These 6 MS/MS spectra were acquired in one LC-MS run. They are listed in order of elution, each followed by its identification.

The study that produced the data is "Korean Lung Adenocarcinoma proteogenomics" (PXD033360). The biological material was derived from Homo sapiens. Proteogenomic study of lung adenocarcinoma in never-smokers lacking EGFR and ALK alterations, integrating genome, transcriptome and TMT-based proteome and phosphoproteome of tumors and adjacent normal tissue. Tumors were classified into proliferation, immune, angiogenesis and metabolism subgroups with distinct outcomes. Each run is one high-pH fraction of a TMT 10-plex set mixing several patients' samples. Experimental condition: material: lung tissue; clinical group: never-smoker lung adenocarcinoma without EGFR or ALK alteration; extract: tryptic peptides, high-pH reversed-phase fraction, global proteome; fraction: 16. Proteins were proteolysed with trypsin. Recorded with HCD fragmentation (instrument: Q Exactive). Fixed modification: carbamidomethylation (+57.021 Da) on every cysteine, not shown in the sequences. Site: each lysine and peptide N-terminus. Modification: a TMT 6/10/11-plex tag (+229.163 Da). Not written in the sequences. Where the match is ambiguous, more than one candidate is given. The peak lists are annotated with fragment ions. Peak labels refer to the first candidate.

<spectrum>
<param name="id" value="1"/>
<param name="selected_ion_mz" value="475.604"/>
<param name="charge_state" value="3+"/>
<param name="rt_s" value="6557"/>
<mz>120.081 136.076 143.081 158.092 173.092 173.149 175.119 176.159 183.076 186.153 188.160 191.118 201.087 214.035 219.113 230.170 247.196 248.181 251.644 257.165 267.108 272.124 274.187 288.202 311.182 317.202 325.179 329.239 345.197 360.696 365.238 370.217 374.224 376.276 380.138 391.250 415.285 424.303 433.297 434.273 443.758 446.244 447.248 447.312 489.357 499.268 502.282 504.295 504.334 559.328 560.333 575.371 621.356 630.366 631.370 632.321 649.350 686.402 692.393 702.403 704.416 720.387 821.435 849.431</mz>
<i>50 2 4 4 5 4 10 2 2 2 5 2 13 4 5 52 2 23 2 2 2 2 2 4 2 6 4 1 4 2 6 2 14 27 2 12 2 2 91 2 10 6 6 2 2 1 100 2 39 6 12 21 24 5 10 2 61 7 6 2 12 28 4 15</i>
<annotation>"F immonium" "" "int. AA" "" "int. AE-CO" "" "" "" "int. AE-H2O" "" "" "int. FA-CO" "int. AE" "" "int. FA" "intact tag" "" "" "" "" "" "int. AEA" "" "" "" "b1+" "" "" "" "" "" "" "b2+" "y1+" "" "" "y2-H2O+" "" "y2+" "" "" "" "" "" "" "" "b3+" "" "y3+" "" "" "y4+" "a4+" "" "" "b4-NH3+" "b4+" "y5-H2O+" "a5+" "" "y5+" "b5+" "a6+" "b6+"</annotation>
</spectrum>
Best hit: SGQFAEAAGK as its M+1 isotope
Conf.: 0.99
PTMs: only the fixed ones; Taxon: Homo sapiens

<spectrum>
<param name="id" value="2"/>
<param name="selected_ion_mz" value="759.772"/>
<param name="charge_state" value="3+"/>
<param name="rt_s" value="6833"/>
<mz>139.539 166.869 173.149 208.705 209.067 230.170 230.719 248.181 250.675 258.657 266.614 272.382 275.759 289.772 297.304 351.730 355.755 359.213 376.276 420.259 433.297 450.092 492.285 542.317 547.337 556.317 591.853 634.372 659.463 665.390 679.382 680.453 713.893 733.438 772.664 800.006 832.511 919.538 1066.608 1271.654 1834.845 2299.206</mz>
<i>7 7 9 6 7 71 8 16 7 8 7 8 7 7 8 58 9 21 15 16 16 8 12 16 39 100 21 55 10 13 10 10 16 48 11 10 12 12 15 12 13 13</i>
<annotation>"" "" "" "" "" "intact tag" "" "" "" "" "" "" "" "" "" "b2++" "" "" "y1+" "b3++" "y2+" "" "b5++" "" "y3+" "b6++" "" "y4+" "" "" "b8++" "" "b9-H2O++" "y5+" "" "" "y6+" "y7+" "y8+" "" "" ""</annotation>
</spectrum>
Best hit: KDHSGQVFSVVSNGK as its M+1 isotope
Conf.: 0.99
PTMs: only the fixed ones; Taxon: Homo sapiens

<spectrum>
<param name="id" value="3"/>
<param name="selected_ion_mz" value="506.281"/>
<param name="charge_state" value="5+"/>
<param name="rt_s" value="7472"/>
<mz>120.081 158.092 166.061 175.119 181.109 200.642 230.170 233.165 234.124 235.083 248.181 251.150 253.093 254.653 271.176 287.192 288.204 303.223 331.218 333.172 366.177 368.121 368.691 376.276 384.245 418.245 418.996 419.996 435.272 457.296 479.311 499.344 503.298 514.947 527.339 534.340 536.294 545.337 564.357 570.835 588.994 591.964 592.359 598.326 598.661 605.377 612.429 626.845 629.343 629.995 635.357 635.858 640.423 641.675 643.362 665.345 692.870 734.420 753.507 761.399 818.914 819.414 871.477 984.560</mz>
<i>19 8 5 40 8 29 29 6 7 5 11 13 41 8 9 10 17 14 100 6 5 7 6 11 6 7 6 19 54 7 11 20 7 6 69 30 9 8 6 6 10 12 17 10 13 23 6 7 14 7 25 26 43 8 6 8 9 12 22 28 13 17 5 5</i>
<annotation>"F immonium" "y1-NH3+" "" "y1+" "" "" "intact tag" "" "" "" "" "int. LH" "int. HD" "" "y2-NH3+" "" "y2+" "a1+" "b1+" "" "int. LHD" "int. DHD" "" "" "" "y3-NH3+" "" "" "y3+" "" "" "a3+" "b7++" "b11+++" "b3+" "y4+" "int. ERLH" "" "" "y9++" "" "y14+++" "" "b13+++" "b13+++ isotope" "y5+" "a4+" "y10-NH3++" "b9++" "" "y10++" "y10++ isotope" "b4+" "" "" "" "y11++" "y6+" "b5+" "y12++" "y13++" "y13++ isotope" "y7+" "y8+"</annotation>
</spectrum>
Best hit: TPVLLHDHDERLHEAVFLR as its M+1 isotope
Conf.: 0.99
PTMs: only the fixed ones; Taxon: Homo sapiens

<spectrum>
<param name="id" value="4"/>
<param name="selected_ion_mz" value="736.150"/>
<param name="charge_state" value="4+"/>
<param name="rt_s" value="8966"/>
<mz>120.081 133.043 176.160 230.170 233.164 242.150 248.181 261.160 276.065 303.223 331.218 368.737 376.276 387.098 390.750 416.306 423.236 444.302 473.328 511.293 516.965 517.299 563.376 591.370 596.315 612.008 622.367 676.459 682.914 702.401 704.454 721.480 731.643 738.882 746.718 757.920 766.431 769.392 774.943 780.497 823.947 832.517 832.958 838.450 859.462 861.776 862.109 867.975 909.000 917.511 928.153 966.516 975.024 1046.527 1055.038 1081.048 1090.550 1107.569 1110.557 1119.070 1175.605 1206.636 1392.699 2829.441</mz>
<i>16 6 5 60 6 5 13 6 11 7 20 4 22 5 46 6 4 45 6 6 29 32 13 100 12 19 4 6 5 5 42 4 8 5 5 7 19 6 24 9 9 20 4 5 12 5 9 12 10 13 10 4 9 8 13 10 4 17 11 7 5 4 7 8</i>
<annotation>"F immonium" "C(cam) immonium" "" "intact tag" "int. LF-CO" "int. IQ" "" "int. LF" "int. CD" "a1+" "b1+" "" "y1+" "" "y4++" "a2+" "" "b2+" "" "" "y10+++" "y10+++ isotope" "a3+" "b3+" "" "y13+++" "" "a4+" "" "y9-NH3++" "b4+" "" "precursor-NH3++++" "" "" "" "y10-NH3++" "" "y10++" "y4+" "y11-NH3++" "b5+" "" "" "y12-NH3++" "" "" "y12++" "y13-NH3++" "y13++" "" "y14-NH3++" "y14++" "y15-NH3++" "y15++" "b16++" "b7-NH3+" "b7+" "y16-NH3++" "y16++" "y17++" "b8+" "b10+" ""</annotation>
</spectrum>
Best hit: TLFIQCDVADQQQLRDTFRK as its M+1 isotope
Conf.: 0.99
PTMs: only the fixed ones; Taxon: Homo sapiens

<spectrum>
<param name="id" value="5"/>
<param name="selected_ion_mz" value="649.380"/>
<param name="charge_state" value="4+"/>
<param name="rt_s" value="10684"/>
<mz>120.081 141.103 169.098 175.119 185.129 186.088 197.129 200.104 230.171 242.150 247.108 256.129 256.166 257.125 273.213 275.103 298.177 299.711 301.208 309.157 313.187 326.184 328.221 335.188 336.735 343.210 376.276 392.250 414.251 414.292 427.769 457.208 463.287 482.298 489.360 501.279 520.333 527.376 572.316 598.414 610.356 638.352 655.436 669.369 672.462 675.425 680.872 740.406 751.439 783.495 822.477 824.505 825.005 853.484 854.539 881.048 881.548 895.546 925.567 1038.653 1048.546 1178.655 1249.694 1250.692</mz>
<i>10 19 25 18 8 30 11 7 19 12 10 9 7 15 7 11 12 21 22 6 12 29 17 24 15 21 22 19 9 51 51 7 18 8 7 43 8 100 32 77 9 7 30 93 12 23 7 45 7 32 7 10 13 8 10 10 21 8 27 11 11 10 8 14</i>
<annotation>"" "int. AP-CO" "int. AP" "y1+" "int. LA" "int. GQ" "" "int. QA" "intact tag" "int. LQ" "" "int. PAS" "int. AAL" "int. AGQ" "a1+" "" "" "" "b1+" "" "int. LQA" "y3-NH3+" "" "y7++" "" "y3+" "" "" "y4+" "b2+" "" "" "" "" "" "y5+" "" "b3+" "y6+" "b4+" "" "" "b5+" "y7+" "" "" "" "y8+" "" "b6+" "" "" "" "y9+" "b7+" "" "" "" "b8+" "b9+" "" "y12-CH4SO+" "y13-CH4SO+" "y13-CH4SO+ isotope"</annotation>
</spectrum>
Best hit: ALLAGQAALLQALM(ox)ELAPASAPAR as its M+2 isotope
Conf.: 0.90
PTMs: oxidation on M14; Taxon: Homo sapiens

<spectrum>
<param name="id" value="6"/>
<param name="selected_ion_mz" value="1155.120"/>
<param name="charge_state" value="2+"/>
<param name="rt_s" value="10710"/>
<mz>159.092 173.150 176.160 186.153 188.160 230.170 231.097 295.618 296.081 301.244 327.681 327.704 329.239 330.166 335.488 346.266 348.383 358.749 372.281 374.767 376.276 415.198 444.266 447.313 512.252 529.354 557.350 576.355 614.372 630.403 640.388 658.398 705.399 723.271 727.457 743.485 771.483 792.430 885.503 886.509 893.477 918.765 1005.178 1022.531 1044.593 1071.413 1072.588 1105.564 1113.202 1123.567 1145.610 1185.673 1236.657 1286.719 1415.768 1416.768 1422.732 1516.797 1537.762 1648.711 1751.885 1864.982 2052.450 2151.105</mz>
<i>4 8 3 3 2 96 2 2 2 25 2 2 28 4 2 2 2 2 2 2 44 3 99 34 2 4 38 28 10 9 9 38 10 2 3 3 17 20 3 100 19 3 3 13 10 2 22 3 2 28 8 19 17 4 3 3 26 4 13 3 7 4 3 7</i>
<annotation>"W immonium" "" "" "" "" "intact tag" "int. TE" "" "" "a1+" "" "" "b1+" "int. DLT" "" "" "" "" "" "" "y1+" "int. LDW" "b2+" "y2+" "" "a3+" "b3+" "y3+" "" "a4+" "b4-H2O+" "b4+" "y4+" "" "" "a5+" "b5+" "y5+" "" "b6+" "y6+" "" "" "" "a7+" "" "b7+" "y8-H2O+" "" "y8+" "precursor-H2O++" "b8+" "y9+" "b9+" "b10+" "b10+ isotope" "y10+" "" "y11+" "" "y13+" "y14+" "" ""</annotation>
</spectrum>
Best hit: VDLTLDWLTETSEEAK as its M+1 isotope
Conf.: 0.99
PTMs: only the fixed ones; Taxon: Homo sapiens